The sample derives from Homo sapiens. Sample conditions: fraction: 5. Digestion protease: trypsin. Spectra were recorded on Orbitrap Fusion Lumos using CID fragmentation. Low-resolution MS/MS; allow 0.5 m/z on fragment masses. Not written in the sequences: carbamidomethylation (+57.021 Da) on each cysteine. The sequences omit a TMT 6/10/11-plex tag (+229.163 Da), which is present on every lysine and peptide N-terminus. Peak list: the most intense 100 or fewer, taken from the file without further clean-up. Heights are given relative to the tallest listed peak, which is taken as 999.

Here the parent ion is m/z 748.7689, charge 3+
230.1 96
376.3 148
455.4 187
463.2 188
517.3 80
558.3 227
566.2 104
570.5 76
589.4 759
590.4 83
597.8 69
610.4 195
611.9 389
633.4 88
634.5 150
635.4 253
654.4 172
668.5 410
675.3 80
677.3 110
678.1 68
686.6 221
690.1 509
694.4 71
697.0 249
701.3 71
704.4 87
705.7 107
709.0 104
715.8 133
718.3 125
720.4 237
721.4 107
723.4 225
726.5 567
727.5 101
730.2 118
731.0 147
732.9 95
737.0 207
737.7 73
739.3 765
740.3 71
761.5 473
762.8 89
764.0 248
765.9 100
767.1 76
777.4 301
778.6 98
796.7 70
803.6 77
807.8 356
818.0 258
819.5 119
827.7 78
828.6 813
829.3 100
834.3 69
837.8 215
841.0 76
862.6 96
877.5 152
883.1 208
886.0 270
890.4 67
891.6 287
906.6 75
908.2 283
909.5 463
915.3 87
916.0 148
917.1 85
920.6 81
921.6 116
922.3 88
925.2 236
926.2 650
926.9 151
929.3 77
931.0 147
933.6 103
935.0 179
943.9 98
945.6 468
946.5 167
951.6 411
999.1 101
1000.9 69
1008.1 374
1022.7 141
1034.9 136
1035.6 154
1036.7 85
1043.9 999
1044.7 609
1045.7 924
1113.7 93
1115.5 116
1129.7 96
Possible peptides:
  LMDEFKIGELFSK - very high
Formula: C96[13C]12H173N18[15N]3O27S
Bond coverage: 11 of 12
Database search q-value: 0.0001
Protein: DNA-dependent protein kinase catalytic subunit (PRKDC, P78527)
Protein positions: 143-155
Measured neutral mass: 2243.285 Da
Peak annotations:
mz,ion
376.3,y1
455.4,y6++
463.2,y2
589.4,b3
590.4,b3 isotope
610.4,y3
611.9,b6++
668.5,b7++
697.0,b8++
718.3,b4
723.4,y4
761.5,b9++
764.0,y9++
818.0,b10++
828.6,y10++
886.0,y11++
891.6,b11++
909.5,y6
926.2,b12-H2O++
935.0,b12++
951.6,y12++
1022.7,y7